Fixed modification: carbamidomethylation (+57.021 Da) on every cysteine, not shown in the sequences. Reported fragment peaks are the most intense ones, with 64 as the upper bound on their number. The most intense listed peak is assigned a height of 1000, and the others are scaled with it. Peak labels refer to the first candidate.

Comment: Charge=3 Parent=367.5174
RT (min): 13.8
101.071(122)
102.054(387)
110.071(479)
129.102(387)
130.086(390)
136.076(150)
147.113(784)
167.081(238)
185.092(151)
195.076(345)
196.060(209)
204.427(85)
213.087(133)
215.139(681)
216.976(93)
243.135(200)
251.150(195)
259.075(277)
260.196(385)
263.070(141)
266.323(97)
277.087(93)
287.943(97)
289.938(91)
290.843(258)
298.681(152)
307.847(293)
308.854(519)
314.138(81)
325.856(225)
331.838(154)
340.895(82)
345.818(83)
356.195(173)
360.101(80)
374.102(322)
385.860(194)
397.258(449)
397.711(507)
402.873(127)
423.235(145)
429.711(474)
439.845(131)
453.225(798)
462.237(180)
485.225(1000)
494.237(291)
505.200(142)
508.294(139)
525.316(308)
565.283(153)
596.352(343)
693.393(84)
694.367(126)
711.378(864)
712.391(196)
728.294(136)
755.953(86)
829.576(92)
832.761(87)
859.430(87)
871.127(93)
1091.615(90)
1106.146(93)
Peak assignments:
147.113,y1 +K
260.196,y2 +I
397.258,y3 +H
525.316,y4 +Q
596.352,y5 +A
298.681,y5^2
711.378,y6 +D
356.195,y6^2
429.711,y7^2 +M(ox)
494.237,y8^2 +E
243.135,b2 +LE
505.200,b4 +M(ox)D
129.102,y1-H2O
130.086,y1-NH3
508.294,y4-NH3
397.711,y7-CH4SO^2
462.237,y8-CH4SO^2
485.225,y8-H2O^2
215.139,a2
251.150,internal-HI
259.075,internal-EM(ox)-H2O
263.070,internal-M(ox)D
277.087,internal-EM(ox)
101.071,Q immonium
102.054,E immonium
110.071,H immonium
Candidate sequences:
1. LEM(ox)DAQHIK (very high)
PTMs: oxidation on M3
Calculated monoisotopic mass: 1099.5332 Da
Intensity explained: 59%
Bonds covered: 8 of 8
Neutral mass: 1099.530 Da

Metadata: The sample was prepared from Homo sapiens. Proteolysis was carried out with trypsin. Fragmentation | HCD.